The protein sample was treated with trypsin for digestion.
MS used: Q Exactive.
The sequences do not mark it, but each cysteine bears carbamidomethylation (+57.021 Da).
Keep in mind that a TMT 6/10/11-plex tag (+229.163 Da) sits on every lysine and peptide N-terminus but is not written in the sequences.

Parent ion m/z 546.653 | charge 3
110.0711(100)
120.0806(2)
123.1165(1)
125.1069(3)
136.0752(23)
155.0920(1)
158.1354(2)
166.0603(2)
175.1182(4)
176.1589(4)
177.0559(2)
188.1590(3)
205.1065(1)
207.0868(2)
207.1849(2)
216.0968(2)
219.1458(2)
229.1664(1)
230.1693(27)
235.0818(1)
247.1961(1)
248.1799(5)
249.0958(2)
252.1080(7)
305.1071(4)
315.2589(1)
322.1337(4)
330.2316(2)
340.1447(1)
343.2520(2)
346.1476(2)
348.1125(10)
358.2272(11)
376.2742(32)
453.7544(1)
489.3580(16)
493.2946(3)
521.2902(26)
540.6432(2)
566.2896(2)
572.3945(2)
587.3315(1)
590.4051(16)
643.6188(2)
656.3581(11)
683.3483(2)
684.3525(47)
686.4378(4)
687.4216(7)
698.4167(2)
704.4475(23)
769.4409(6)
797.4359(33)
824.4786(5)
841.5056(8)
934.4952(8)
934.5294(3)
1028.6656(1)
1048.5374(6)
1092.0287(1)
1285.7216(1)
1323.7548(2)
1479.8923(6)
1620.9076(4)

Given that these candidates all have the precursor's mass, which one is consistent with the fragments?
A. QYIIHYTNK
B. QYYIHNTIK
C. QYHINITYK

Candidate B, QYYIHNTIK. b and y ions matched to peaks: 3 for A, 11 for B and 3 for C.

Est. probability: 0.99
Assigned peaks: 110.0711 [Imm-H]; 136.0752 [Imm-Y]; 216.0968 [int. NT]; 230.1693 [whole tag]; 252.1080 [int. HN]; 330.2316 [a1]; 358.2272 [b1]; 376.2742 [y1]; 489.3580 [y2]; 493.2946 [a2]; 521.2902 [b2]; 540.6432 [parent-H2O+++]; 566.2896 [b7-H2O++]; 572.3945 [y3-H2O]; 590.4051 [y3]; 656.3581 [a3]; 684.3525 [b3]; 686.4378 [y4-H2O]; 687.4216 [y4-NH3]; 704.4475 [y4]; 769.4409 [a4]; 797.4359 [b4]; 824.4786 [y5-NH3]; 841.5056 [y5]; 934.4952 [b5]; 1048.5374 [b6]